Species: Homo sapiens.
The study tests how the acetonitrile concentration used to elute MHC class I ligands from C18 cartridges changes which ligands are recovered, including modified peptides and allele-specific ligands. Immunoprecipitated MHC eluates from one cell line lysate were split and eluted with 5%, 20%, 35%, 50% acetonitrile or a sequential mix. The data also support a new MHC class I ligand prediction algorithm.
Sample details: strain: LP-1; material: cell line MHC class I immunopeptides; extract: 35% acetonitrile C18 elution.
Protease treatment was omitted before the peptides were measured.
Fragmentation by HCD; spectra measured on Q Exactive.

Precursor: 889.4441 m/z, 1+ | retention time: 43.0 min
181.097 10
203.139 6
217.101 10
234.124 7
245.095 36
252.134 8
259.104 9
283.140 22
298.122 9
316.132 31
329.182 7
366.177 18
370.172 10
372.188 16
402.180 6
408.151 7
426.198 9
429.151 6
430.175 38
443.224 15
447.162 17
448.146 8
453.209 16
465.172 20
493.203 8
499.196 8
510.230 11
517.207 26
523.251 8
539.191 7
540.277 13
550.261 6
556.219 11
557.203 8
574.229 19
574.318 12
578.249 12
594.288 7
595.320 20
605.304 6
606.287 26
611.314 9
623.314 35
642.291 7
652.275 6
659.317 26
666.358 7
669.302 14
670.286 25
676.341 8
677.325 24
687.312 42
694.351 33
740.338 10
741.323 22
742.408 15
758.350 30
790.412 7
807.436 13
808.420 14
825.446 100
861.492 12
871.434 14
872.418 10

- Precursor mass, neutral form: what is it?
  The expression (m/z − 1.00728) × 1 evaluates to 888.437 Da.

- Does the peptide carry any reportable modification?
  Yes. Modification list: oxidation on M1.

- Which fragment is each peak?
  203.14: y2 +AL
574.32: y6
742.41: y8 +PA
245.10: b2 +M[Oxidation]P
316.13: b3 +A
430.18: b4 +N
517.21: b5 +S
574.23: b6 +G
687.31: b7 +L
758.35: b8 +A
181.10: b2-CH4SO
252.13: b3-CH4SO
366.18: b4-CH4SO
453.21: b5-CH4SO
499.20: b5-H2O
510.23: b6-CH4SO
556.22: b6-H2O
557.20: b6-NH3
623.31: b7-CH4SO
669.30: b7-H2O
670.29: b7-NH3
694.35: b8-CH4SO
740.34: b8-H2O
741.32: b8-NH3
217.10: a2
402.18: a4
659.32: a7
825.45: p-CH4SO
871.43: p-H2O
872.42: p-NH3
259.10: internal NSG
283.14: internal PAN
329.18: internal SGLA
370.17: internal PANS
372.19: internal NSGL
540.28: internal PANSGL

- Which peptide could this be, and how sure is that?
  1. M[Oxidation]PANSGLAL, 99%

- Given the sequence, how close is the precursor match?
  theoretical_mz=889.4448; error=-0.8 ppm.

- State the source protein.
  Zinc finger C3H1 domain-containing protein (ZFC3H1, O60293), residues 1867 to 1875.

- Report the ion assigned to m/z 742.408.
  m/z 742.408 is y8: the last 8 residues (PANSGLAL), charge 1+.

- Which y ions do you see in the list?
  y2, y6 and y8.